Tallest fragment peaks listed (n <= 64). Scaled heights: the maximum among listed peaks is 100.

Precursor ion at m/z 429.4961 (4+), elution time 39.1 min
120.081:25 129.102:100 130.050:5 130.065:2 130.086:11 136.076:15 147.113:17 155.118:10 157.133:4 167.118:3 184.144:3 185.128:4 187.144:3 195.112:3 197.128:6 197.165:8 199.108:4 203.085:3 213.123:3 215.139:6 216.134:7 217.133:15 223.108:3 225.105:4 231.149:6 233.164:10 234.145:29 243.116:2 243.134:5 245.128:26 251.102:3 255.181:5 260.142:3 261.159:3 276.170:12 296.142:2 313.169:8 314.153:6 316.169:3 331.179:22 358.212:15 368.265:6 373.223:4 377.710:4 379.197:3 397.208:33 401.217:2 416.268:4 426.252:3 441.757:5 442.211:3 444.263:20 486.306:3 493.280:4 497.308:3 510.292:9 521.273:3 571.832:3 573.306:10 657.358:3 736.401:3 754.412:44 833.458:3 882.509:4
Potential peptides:
* KMALELFKPFIYSK | near certain, 99%
Chemical formula: C84H131N17O19S; Monoisotopic mass: 1713.9528 Da; Explained intensity: 87%; Source protein: DNA-directed RNA polymerase subunit beta' (rpoC, B6ENR2); Location: 371-384; Protein's organism: Aliivibrio salmonicida; Order not shown by the fragments: K1-M2, L6-F7
Ions assigned: y1 at 147.113, y2 at 234.145, y3 at 397.208, y3++ at 199.108, y4 at 510.292, y5 at 657.358, y6 at 754.412, y6++ at 377.710, y7 at 882.509, y7++ at 441.757, y9++ at 571.832, b2 at 260.142, b3 at 331.179, b4 at 444.263, b5 at 573.306, b7 at 833.458, y1-H2O at 129.102, y1-NH3 at 130.086, y2-H2O at 216.134, y3-H2O at 379.197, y6-H2O at 736.401, b2-NH3 at 243.116, b3-H2O at 313.169, b3-NH3 at 314.153, b4-H2O at 426.252, a4 at 416.268, AL-CO internal at 157.133, AL internal at 185.128, MA internal at 203.085, LE-CO internal at 215.139, PF-CO internal at 217.133, YS-CO internal at 223.108, LF-CO internal at 233.164, LE internal at 243.134, PF internal at 245.128, YS internal at 251.102, LF internal at 261.159, FK internal at 276.170, MAL internal at 316.169, PFI internal at 358.212, FKP internal at 373.223, LFKP internal at 486.306, PFIY internal at 521.273, immonium F at 120.081, immonium Y at 136.076

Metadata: Derived from Aliivibrio salmonicida LFI1238. Experimental condition: strain: LFI1238; medium: minimal medium with 1% beta-chitin as sole carbon source; time: mid-exponential phase. Proteins were proteolysed with trypsin. Instrument: Q Exactive (fragmentation by HCD).